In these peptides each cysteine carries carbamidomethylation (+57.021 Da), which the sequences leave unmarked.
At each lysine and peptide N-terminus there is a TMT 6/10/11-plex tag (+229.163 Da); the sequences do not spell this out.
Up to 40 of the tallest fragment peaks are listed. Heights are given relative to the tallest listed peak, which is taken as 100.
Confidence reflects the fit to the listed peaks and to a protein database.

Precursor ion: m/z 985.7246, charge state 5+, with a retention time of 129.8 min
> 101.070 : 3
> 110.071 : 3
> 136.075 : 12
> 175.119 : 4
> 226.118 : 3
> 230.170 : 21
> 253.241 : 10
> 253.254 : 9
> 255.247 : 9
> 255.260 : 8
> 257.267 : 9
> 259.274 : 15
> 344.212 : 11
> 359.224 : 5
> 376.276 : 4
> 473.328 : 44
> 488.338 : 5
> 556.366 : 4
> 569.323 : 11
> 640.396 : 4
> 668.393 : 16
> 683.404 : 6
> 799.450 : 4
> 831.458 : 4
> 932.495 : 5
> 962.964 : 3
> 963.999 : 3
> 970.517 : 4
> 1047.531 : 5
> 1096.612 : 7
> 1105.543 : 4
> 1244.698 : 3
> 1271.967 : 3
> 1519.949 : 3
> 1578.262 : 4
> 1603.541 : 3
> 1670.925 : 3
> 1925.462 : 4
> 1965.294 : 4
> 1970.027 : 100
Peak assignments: [(376.276, "y1 +K"), (473.328, "y2 +P"), (344.212, "b1 +N"), (569.323, "b3 +PQ"), (668.393, "b4 +V"), (831.458, "b5 +Y"), (932.495, "b6 +T"), (556.366, "y3-CH4SO"), (799.450, "y5-CH4SO"), (1096.612, "y8-CH4SO"), (640.396, "a4"), (101.070, "Q immonium"), (110.071, "H immonium"), (136.075, "Y immonium"), (230.170, "tag ion")]
Rank 1: NPQVYTNGLQADVHDKPDQLEKPLTM(ox)QPSLDQM(ox)PK [0.60]
Neutral mass: 4923.587 Da

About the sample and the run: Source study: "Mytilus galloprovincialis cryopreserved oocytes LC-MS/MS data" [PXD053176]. The specimen is from Mytilus galloprovincialis. Experimental condition: material: oocytes; multiplexed conditions: seawater control, DMSO 1.5 M, ethylene glycol 1.5 M, each cryoprotectant with flash freezing or monitored slow freezing; fraction: 5. The proteins had been digested by trypsin. The experiment used LTQ Orbitrap Elite as its mass spectrometer.